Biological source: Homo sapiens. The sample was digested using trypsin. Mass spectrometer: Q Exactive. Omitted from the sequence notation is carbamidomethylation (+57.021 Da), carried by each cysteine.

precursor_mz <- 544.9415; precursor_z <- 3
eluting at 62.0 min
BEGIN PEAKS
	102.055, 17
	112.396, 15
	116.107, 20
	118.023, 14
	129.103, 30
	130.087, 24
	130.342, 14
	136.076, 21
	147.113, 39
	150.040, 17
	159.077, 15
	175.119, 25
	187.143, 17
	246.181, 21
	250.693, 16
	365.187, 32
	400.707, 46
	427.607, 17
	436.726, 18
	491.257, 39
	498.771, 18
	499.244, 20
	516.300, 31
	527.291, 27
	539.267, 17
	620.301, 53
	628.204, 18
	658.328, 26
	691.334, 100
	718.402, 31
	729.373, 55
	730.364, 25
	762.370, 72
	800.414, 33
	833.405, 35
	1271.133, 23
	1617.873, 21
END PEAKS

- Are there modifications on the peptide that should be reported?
  Yes, this peptide has a diglycine remnant of ubiquitin on K2.

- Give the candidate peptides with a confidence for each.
  AK[GG]AAAMAAAAAETSQR (99%)

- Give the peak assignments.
  102.055 [Imm-E] | 175.119 [y1] | 365.187 [b7^2] | 400.707 [b8^2] | 491.257 [y4] | 527.291 [b5] | 539.267 [parent-17^3] | 620.301 [y5] | 658.328 [b6] | 691.334 [y6] | 729.373 [b7] | 762.370 [y7] | 800.414 [b8] | 833.405 [y8]